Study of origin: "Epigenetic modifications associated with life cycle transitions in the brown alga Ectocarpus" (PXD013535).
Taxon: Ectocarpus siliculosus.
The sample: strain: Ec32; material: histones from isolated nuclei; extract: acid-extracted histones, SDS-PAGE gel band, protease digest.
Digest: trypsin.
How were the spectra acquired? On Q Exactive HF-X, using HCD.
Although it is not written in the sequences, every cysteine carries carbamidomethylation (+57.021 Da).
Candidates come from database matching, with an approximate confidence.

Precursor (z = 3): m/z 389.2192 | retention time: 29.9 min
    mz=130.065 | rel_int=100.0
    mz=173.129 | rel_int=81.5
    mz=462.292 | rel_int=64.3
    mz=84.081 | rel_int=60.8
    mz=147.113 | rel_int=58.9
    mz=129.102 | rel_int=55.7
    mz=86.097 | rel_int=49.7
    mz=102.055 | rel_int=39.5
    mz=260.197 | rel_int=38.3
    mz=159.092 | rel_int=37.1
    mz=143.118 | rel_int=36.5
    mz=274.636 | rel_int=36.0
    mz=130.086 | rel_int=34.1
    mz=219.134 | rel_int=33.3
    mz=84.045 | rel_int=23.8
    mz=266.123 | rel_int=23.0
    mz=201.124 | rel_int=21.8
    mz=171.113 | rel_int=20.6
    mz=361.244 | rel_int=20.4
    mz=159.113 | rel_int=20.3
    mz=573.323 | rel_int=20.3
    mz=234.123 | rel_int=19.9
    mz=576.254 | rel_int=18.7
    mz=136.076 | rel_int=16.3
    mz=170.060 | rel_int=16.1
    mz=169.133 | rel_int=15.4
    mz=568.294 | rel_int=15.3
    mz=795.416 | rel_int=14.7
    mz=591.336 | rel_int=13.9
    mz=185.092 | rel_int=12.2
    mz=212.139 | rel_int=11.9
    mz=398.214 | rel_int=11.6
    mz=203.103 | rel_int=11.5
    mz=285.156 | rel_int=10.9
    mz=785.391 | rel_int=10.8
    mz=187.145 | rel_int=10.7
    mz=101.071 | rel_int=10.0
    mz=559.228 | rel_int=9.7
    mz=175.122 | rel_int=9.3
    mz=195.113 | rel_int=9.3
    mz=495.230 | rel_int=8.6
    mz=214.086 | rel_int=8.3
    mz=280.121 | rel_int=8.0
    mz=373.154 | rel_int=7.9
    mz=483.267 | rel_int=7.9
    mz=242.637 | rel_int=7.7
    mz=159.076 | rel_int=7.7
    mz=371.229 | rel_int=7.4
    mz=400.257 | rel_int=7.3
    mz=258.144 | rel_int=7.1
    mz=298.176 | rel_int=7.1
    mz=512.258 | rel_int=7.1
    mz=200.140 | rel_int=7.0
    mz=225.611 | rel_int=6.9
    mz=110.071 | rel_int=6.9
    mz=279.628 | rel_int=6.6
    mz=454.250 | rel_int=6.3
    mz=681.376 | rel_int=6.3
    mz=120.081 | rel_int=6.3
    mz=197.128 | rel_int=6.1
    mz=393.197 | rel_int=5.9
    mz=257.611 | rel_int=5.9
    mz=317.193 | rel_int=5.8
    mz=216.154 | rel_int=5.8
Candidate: TVGININHAAR
Estimated probability: 99%
Other possibilities: nothing close
Calculated monoisotopic mass: 1164.6364 Da
Intensity explained: 19%
Bond coverage: 7 of 10
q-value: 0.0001
Precursor neutral mass: 1164.636 Da
What each peak is: 86.10 [L/I immonium], 110.07 [H immonium], 173.13 [a2], 201.12 [b2], 258.14 [b3], 317.19 [y3], 371.23 [b4], 398.21 [y7^2], 454.25 [y4], 483.27 [y9^2], 568.29 [y5], 681.38 [y6], 795.42 [y7]